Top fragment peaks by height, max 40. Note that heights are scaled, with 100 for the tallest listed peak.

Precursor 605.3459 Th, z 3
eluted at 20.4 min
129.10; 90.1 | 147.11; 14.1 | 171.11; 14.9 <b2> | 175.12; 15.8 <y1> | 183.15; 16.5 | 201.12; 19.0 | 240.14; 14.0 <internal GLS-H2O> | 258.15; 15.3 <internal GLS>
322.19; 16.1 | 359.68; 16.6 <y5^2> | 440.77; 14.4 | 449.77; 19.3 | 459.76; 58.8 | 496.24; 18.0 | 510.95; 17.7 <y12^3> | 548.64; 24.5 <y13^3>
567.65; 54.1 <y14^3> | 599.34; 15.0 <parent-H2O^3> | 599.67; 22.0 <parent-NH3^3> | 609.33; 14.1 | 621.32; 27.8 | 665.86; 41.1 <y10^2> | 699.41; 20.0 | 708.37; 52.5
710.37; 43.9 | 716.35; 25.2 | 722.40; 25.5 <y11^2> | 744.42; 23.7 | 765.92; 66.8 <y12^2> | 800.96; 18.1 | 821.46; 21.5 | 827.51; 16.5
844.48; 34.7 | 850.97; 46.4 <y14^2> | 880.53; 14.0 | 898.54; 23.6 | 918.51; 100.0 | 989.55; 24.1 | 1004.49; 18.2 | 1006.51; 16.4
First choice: LGLSIKQLKDEEERR
Chance of being right: 99%
Modified residues: none | Molecular formula: C77H136N24O26 | Monoisotopic mass: 1813.0058 Da | Explained intensity: 34% | Cleavages seen: 7 of 14 | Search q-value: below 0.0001 | Protein's organism: Nitratidesulfovibrio vulgaris | Neutral mass: 1813.016 Da
Looks chimeric with: KSIGLAEKAPIAQFSQK [z=3] - 147.11 y1; 699.41 b7; 708.37 y6; 821.46 y7; 827.51 b8; 898.54 b9; 918.51 y8; 989.55 y9

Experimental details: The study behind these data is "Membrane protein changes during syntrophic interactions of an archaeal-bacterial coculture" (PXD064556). The study's record names Nitratidesulfovibrio vulgaris str. Hildenborough and Methanococcus maripaludis S2. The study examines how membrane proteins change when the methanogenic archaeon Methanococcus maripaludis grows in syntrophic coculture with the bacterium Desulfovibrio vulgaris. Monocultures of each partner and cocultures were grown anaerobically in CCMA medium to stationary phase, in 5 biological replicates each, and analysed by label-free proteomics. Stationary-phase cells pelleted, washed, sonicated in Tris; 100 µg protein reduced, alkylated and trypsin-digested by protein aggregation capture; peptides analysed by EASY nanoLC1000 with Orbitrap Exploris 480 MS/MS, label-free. Sample details: material: whole cells; medium: CCMA medium, anaerobic, 37 °C; time: stationary phase. Protein cleavage by trypsin. The instrument in this experiment was Orbitrap Exploris 480; ions were fragmented by HCD.